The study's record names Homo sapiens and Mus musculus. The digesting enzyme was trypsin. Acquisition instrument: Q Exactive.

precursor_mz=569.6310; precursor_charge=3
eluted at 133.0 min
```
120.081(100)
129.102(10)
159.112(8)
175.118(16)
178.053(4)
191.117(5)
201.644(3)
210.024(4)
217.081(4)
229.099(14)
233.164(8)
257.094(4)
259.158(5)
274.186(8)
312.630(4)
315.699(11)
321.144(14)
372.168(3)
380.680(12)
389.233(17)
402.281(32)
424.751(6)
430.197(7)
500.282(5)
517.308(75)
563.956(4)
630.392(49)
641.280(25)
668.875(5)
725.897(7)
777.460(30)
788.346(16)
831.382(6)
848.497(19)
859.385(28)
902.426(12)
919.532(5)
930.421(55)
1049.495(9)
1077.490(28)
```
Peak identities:
120.081	imm(F)
175.118	y1
201.644	y3++
229.099	a2
257.094	b2
259.158	y4++
274.186	y2
312.630	b5-NH3++
315.699	y5++
321.144	b5++
389.233	y6++
402.281	y3
424.751	y7++
430.197	b7++
500.282	y4-NH3
517.308	y4
563.956	precursor-NH3+++
630.392	y5
641.280	b5
668.875	y11++
725.897	y12++
777.460	y6
788.346	b6
848.497	y7
859.385	b7
902.426	a8
919.532	y8
930.421	b8
1049.495	a9
1077.490	b9
Interpretation: C[Pyro-carbamidomethyl]LNNRFAAFIDKVR
How sure: likely